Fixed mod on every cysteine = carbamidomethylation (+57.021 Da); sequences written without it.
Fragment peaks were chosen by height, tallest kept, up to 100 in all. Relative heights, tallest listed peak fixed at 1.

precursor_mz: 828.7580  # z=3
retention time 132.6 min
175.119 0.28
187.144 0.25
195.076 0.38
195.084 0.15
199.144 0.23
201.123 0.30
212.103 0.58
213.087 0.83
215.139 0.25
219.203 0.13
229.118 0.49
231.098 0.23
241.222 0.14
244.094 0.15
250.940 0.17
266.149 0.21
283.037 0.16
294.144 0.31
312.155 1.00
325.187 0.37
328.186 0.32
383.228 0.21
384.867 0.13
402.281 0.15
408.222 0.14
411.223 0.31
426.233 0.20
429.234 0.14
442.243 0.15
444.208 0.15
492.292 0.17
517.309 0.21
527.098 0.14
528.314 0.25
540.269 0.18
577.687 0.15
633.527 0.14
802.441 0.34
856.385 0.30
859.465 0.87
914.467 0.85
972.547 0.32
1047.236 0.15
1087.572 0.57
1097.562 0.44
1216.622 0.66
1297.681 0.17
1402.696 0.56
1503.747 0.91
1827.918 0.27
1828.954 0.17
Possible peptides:
  ETVVEVPNITWEDIGGLDDVKR, 99%
Mods: none
Molecular formula: C109H174N28O38
Precursor mass error: -0.9 ppm
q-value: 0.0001
Protein: Transitional endoplasmic reticulum ATPase (VCP, A0A671VWG5)
Location: 466-487
Protein's organism: Sparus aurata
Observed mass: 2483.252 Da
Residues the ladder does not order: E1-T2, E5-V6, P7-I9, G16-D18, V20-K21
Identified fragments:
m/z 175.119: y1
m/z 187.144: internal IT-CO
m/z 199.144: internal VV
m/z 201.123: internal TV
m/z 212.103: internal PN
m/z 213.087: b2-H2O
m/z 215.139: internal IT
m/z 229.118: internal VE
m/z 231.098: b2
m/z 312.155: b3-H2O
m/z 325.187: internal PNI
m/z 328.186: internal VVE
m/z 402.281: y3
m/z 411.223: b4-H2O
m/z 426.233: internal PNIT
m/z 429.234: b4
m/z 517.309: y4
m/z 540.269: b5-H2O
m/z 802.441: y7
m/z 859.465: y8
m/z 914.467: y16++
m/z 972.547: y9
m/z 1087.572: y10
m/z 1216.622: y11
m/z 1402.696: y12
m/z 1503.747: y13
m/z 1827.918: y16

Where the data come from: The biological source of the sample is Sparus aurata. Experimental condition: material: liver; trial: net handling; time: 45 days. The protease used was trypsin. The mass spectrometer was Q Exactive.